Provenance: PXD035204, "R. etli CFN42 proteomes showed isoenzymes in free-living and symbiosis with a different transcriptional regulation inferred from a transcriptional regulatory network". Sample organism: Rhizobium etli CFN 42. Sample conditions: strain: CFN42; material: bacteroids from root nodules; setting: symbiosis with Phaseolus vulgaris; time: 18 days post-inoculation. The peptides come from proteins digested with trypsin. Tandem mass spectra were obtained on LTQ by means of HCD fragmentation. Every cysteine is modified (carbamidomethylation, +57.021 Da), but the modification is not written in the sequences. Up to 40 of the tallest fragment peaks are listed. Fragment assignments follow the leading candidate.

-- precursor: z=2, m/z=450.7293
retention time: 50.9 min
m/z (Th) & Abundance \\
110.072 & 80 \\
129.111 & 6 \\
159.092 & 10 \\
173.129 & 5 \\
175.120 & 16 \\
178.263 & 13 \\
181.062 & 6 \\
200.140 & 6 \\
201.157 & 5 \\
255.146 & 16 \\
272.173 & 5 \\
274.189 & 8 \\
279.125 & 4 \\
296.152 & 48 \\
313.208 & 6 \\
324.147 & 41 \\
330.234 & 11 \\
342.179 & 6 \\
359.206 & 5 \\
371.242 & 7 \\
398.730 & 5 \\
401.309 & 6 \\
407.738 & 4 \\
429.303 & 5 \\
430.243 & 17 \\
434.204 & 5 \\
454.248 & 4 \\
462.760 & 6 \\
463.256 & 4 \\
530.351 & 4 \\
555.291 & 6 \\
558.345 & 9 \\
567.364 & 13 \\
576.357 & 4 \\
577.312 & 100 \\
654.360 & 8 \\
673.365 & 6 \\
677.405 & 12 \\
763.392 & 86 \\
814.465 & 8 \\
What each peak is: y1 +R at 175.12; y2 +P at 272.17; y3 +S at 359.21; y4 +A at 430.24; y5 +F at 577.31; y6 +W at 763.39; b2 +HW at 324.15; y2-NH3 at 255.15; y3-NH3 at 342.18; a2 at 296.15; H immonium at 110.07; W immonium at 159.09
Ranking:
* HWFASPR	secure, 99%
Mods: none
Chemical formula: C43H57N13O9
Precursor mass error: +4.2 ppm
Matched intensity: 70%
Backbone bonds with an ion: 6 of 6
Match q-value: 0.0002
From protein: Probable UDP-glucose 4-epimerase protein (RHE_PF00088, Q2JZK5)
Position in protein: 209-215
Taxon: Rhizobium etli
Precursor neutral mass: 899.444 Da
Order taken from the database: none